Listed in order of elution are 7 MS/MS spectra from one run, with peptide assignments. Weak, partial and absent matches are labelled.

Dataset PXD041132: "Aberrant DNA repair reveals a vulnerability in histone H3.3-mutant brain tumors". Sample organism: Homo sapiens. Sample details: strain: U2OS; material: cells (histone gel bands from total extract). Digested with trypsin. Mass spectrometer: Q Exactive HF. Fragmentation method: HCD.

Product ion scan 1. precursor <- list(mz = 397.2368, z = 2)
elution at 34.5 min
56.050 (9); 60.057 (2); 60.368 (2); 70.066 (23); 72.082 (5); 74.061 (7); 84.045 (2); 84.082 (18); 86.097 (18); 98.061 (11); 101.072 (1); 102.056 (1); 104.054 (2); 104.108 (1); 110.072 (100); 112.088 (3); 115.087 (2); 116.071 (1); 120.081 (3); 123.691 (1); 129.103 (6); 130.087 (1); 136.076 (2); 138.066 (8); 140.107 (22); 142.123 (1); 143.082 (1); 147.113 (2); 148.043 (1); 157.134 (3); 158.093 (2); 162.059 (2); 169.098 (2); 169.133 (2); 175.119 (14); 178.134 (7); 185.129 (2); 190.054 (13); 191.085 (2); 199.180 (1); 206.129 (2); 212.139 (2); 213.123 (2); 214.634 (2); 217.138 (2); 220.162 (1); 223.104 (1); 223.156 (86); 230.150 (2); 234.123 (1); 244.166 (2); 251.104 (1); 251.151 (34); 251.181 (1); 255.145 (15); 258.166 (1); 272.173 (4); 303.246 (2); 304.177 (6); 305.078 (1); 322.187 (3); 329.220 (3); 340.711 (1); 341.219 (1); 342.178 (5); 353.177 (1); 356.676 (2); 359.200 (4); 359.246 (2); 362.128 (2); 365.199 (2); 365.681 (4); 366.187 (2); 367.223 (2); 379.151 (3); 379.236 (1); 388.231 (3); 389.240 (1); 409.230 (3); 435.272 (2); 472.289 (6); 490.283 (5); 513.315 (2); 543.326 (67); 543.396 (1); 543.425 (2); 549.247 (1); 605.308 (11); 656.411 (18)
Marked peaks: [(175.12, "y(1)"), (272.17, "y(2)"), (359.20, "y(3)"), (472.29, "y(4)"), (543.33, "y(5)"), (656.41, "y(6)"), (251.15, "b(2)"), (322.19, "b(3)"), (435.27, "b(4)"), (158.09, "y(1)-NH3"), (255.15, "y(2)-NH3"), (342.18, "y(3)-NH3"), (304.18, "b(3)-H2O"), (223.16, "a(2)"), (388.23, "precursor-H2O 2+"), (157.13, "internal IA-CO"), (185.13, "internal IA"), (70.07, "imm. P"), (86.10, "imm. L/I"), (110.07, "imm. H"), (112.09, "imm. R-NH3")]
What it could be:
  HIALSPR, probability 50%
  HLALSPR, probability 50%
These differ only by I and L, which have the same mass.

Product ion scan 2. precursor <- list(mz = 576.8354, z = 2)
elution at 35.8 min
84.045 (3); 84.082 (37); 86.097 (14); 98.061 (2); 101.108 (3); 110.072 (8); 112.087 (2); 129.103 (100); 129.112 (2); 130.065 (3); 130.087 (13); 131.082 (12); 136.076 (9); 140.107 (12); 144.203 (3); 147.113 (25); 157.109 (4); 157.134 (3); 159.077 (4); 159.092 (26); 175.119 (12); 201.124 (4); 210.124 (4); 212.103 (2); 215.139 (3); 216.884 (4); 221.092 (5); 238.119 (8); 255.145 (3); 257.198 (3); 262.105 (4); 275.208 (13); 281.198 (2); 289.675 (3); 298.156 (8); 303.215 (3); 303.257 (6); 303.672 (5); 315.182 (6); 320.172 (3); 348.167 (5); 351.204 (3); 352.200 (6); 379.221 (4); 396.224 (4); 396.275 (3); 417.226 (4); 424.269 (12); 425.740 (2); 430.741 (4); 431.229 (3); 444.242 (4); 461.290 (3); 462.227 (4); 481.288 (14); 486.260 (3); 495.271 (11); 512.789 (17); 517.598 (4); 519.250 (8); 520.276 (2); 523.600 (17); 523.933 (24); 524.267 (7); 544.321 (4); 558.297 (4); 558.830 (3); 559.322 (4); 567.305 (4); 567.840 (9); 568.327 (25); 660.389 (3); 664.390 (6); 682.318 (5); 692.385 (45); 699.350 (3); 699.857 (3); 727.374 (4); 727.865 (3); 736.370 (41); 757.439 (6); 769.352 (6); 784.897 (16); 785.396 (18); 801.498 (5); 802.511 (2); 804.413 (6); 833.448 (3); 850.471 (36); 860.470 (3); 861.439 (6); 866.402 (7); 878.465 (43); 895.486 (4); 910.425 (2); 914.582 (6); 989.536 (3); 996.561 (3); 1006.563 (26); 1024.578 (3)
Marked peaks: [(147.11, "y(1)"), (275.21, "y(2)"), (461.29, "y(3)"), (996.56, "y(9)"), (424.27, "b(4)"), (481.29, "b(5)"), (289.68, "b(6) 2+"), (692.39, "b(7)"), (878.47, "b(8)"), (1006.56, "b(9)"), (129.10, "y(1)-H2O"), (130.09, "y(1)-NH3"), (257.20, "y(2)-H2O"), (861.44, "b(8)-NH3"), (989.54, "b(9)-NH3"), (495.27, "b(9)-NH3 2+"), (129.11, "a(1)"), (396.28, "a(4)"), (664.39, "a(7)"), (850.47, "a(8)"), (568.33, "precursor-NH3 2+"), (84.08, "imm. K-NH3"), (86.10, "imm. L/I"), (101.11, "imm. K"), (112.09, "imm. R-NH3"), (159.09, "imm. W")]
What it could be:
  RGPLGPNWKK, probability 99%
Bond coverage: 7 of 9
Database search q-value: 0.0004
From protein: Phosphatidylinositol transfer protein beta isoform (PITPNB, P48739)

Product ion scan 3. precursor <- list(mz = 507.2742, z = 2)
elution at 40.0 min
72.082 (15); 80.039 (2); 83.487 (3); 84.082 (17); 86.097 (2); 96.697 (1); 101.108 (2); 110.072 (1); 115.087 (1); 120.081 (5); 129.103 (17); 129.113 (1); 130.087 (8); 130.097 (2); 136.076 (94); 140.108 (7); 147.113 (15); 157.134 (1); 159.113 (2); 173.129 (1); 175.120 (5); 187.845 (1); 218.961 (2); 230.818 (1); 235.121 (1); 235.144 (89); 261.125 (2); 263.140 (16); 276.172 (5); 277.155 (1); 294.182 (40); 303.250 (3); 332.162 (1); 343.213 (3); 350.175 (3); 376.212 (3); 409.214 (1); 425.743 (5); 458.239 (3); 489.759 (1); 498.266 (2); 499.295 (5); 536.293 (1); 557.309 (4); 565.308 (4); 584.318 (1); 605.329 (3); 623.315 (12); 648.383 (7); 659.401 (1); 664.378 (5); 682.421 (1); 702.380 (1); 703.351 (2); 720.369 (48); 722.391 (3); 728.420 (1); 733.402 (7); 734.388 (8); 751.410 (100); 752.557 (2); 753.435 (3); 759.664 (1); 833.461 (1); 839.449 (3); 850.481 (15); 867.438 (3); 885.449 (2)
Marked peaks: [(147.11, "y(1)"), (294.18, "y(2)"), (409.21, "y(3)"), (565.31, "y(4)"), (664.38, "y(5)"), (751.41, "y(6)"), (376.21, "y(6) 2+"), (850.48, "y(7)"), (425.74, "y(7) 2+"), (263.14, "b(2)"), (350.18, "b(3)"), (720.37, "b(6)"), (867.44, "b(7)"), (129.10, "y(1)-H2O"), (130.09, "y(1)-NH3"), (276.17, "y(2)-H2O"), (277.16, "y(2)-NH3"), (733.40, "y(6)-H2O"), (734.39, "y(6)-NH3"), (833.46, "y(7)-NH3"), (332.16, "b(3)-H2O"), (235.14, "a(2)"), (498.27, "precursor-H2O 2+"), (458.24, "internal SVRD"), (72.08, "imm. V"), (84.08, "imm. K-NH3"), (101.11, "imm. K"), (120.08, "imm. F"), (129.11, "imm. R"), (136.08, "imm. Y")]
What it could be:
  YVSVRDFK, probability 99%
Bond coverage: 7 of 7
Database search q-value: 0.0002
From protein: Activated RNA polymerase II transcriptional coactivator p15 (SUB1, P53999)

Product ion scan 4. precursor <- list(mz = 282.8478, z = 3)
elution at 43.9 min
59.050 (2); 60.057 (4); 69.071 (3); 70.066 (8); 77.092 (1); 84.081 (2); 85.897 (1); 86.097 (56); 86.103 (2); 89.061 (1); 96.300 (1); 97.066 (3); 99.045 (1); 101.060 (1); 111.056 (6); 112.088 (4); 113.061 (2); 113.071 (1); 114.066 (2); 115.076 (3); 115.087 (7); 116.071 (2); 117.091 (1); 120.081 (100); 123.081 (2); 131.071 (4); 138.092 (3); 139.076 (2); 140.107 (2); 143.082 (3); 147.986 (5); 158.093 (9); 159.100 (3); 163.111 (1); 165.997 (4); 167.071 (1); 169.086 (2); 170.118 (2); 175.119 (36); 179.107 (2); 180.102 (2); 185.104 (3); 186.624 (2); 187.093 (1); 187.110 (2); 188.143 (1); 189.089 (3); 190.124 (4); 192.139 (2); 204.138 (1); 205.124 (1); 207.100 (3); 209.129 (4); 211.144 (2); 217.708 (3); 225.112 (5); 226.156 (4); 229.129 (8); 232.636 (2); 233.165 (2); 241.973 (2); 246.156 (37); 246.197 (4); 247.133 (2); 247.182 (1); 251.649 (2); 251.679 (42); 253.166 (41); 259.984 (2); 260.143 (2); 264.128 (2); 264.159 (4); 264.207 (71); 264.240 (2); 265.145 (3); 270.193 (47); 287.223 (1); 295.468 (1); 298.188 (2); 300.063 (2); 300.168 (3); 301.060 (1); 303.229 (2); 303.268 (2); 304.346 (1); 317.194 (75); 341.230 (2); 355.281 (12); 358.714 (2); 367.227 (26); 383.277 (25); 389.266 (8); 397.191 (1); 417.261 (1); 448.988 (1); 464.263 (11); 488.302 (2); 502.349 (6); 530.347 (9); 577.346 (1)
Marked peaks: [(175.12, "y(1)"), (246.16, "y(2)"), (317.19, "y(3)"), (159.10, "y(3) 2+"), (464.26, "y(4)"), (232.64, "y(4) 2+"), (577.35, "y(5)"), (367.23, "y(6) 2+"), (270.19, "b(2)"), (383.28, "b(3)"), (192.14, "b(3) 2+"), (530.35, "b(4)"), (158.09, "y(1)-NH3"), (229.13, "y(2)-NH3"), (300.17, "y(3)-NH3"), (358.71, "y(6)-NH3 2+"), (253.17, "b(2)-NH3"), (355.28, "a(3)"), (502.35, "a(4)"), (115.09, "internal AA-CO"), (143.08, "internal AA"), (417.26, "internal RIF"), (488.30, "internal RIFA"), (86.10, "imm. L/I"), (112.09, "imm. R-NH3"), (120.08, "imm. F")]
What it could be:
  LRIFAAR, probability 99%
Bond coverage: 6 of 6
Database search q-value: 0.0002

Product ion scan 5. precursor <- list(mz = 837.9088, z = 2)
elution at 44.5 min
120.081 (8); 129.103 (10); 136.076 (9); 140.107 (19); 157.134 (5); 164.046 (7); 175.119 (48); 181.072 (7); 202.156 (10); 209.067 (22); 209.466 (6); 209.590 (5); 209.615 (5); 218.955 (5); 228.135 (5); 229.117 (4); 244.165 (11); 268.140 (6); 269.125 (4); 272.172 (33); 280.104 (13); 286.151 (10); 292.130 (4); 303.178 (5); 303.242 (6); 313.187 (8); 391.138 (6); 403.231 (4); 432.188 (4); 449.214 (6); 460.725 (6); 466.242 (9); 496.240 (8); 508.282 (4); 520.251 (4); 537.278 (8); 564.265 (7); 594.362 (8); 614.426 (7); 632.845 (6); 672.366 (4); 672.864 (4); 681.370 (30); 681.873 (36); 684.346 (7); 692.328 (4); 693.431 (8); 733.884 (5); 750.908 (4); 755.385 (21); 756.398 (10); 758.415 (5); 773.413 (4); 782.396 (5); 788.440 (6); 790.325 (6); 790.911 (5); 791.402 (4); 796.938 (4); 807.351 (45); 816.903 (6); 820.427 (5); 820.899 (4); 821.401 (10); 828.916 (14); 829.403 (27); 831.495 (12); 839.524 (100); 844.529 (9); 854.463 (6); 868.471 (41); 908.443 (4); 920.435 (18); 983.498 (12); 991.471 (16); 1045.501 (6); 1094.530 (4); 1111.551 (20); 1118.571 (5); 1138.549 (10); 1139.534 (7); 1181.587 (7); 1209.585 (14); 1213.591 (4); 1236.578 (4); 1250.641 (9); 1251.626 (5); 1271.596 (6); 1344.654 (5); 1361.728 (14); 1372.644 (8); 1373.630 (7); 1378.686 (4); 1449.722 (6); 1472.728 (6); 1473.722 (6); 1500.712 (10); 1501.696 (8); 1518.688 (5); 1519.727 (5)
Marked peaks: nothing assigned
What it could be: no confident match

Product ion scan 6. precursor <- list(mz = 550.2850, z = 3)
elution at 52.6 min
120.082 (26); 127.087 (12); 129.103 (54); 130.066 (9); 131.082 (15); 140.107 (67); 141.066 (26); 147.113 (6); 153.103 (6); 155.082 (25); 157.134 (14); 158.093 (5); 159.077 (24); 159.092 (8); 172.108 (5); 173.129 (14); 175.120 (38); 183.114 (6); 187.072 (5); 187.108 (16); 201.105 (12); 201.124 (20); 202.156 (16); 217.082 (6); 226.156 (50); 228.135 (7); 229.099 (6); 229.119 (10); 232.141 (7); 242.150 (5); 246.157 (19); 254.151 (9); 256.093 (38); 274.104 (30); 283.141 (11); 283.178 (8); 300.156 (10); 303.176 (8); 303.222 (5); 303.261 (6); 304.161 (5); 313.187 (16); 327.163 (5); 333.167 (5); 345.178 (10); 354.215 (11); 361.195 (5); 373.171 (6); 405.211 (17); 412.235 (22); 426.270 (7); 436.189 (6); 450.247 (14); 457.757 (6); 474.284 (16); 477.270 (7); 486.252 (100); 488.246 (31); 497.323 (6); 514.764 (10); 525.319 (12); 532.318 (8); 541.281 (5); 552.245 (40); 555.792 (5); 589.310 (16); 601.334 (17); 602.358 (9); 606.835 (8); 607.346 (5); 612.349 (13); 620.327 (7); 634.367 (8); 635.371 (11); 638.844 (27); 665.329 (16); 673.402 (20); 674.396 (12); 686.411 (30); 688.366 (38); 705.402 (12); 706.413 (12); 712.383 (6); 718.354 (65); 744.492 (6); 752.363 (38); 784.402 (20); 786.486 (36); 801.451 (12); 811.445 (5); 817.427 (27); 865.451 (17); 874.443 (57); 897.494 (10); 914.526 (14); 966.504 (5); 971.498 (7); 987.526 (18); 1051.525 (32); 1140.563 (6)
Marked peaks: [(175.12, "y(1)"), (304.16, "y(2)"), (405.21, "y(3)"), (552.25, "y(4)"), (665.33, "y(5)"), (333.17, "y(5) 2+"), (752.36, "y(6)"), (865.45, "y(7)"), (1051.53, "y(8)"), (638.84, "y(10) 2+"), (688.37, "y(11) 2+"), (159.08, "b(2)"), (274.10, "b(3)"), (373.17, "b(4)"), (784.40, "b(7)"), (897.49, "b(8)"), (158.09, "y(1)-NH3"), (488.25, "y(4)-CH4SO"), (601.33, "y(5)-CH4SO"), (801.45, "y(7)-CH4SO"), (987.53, "y(8)-CH4SO"), (141.07, "b(2)-H2O"), (256.09, "b(3)-H2O"), (966.50, "b(9)-H2O"), (131.08, "a(2)"), (345.18, "a(4)"), (412.24, "internal PKW"), (525.32, "internal PKWI"), (612.35, "internal PKWIS"), (159.09, "imm. W")]
What it could be:
  GTDVPKWISIM[Oxidation]TER, probability 99%
Bond coverage: 11 of 13
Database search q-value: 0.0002

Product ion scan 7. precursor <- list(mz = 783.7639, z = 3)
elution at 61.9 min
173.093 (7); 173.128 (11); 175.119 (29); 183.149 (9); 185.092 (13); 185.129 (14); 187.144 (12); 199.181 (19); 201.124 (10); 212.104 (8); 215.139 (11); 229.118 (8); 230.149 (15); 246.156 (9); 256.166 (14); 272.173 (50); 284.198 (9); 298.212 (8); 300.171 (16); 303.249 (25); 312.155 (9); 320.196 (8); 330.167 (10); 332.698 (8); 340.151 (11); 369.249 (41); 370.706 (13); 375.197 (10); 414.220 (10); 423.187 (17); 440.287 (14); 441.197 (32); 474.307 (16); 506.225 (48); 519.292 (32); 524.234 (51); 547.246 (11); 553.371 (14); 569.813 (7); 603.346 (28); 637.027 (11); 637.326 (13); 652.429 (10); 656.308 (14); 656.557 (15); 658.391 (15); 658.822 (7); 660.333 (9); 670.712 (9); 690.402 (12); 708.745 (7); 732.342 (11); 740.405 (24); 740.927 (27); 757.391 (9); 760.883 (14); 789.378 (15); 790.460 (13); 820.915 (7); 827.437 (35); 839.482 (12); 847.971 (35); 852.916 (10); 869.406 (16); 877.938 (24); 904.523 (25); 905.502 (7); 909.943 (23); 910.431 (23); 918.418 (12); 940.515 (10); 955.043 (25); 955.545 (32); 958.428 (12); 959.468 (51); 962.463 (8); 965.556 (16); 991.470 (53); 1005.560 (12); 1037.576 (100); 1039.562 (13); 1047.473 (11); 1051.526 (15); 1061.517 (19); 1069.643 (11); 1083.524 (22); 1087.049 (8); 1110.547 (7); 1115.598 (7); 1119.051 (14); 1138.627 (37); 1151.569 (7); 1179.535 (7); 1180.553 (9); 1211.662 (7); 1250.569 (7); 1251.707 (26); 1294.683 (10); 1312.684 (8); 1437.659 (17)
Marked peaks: [(175.12, "y(1)"), (474.31, "y(4)"), (603.35, "y(5)"), (740.41, "y(6)"), (370.71, "y(6) 2+"), (827.44, "y(7)"), (414.22, "y(7) 2+"), (940.52, "y(8)"), (1037.58, "y(9)"), (519.29, "y(9) 2+"), (1138.63, "y(10)"), (569.81, "y(10) 2+"), (1251.71, "y(11)"), (690.40, "y(12) 2+"), (740.93, "y(13) 2+"), (790.46, "y(14) 2+"), (847.97, "y(15) 2+"), (904.52, "y(16) 2+"), (955.04, "y(17) 2+"), (1005.56, "y(18) 2+"), (670.71, "y(18) 3+"), (340.15, "b(3)"), (441.20, "b(4)"), (1211.66, "b(11)"), (1312.68, "b(12)"), (423.19, "b(4)-H2O"), (524.23, "b(5)-H2O"), (637.33, "b(6)-H2O"), (1294.68, "b(12)-H2O"), (312.16, "a(3)"), (330.17, "internal DLT"), (440.29, "internal KLTP"), (955.55, "y(17) 2+ M+1")]
What it could be:
  [Gln->pyro-Glu]-QDLTTLDVTKLTPLSHEVISR, probability 99%
Bond coverage: 16 of 20
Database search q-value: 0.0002